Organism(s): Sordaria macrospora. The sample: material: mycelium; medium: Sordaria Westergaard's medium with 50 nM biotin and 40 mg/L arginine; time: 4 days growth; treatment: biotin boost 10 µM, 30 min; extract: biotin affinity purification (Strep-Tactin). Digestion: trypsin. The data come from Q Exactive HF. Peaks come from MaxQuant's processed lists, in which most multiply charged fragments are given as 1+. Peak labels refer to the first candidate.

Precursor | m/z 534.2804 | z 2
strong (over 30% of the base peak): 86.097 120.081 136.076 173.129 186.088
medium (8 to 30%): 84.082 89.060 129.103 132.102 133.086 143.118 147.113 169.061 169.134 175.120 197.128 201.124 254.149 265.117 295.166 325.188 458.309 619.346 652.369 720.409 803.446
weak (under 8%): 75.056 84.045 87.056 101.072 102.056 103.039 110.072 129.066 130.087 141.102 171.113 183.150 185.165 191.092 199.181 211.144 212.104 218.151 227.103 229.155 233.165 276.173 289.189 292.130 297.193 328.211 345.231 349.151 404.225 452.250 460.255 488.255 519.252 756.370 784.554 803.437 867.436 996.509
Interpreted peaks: 175.120 is y1+, 345.231 is y3+, 458.309 is y4+, 720.409 is y6+, 867.436 is y7+, 201.124 is b2+, 803.446 is y7-CH4SO+, 173.129 is a2+, 86.097 is imm(L/I), 120.081 is imm(F)
Candidate: SLM(+15.99)FDLGLR [99%]
Monoisotopic mass: 1066.5481 Da
Precursor error: -1.7 ppm
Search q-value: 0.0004
Organism: Sordaria macrospora
Observed mass: 1066.546 Da